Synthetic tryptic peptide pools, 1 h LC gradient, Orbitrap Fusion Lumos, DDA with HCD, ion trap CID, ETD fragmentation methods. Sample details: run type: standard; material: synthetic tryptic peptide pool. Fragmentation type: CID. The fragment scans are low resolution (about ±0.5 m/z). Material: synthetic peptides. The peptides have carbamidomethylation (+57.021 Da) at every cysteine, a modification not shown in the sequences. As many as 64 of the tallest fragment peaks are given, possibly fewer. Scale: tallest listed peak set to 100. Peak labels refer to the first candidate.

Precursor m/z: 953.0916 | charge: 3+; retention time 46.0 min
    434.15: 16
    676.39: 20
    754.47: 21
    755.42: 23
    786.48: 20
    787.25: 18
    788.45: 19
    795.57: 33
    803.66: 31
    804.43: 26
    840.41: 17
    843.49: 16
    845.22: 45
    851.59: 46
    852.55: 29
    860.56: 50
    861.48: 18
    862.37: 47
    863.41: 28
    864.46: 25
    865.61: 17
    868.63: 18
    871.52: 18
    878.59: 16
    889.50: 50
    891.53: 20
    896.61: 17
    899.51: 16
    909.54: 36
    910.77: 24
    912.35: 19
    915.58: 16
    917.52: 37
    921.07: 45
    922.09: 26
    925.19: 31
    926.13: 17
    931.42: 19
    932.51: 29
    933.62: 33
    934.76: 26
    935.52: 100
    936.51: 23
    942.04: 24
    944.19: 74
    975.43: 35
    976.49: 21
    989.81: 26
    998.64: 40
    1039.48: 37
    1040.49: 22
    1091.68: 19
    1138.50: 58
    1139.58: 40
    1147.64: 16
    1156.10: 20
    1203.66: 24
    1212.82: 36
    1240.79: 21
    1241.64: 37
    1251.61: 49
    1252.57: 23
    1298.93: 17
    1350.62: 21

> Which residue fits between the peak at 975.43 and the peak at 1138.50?
A residue mass of 163.06, that of tyrosine (Y), matches the observed gap of 163.07.

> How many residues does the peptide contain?
A total of 25 residues.

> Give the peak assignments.
* 434.15 = y4
* 676.39 = y6
* 862.37 = y7
* 975.43 = y8
* 1138.50 = y9
* 1251.61 = y10
* 1350.62 = y11
* 754.47 = b14(2+)
* 803.66 = b15(2+)
* 860.56 = b16(2+)
* 942.04 = b17(2+)
* 998.64 = b18(2+)
* 1091.68 = b19(2+)
* 1156.10 = b20(2+)
* 1212.82 = b21(2+)
* 1298.93 = b23(2+)
* 863.41 = y7 isotope
* 976.49 = y8 isotope
* 1139.58 = y9 isotope
* 1252.57 = y10 isotope

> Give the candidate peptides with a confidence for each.
1. DNSSNGRM[+15.9949]DNNSQAVLYIWELGDDK - 99%

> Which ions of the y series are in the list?
y4, y6, y7, y8, y9, y10 and y11.

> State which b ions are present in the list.
b14, b15, b16, b17, b18, b19, b20, b21 and b23.

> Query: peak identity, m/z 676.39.
The peak at m/z 676.39 belongs to y6, i.e. the last 6 residues (ELGDDK), charge 1+.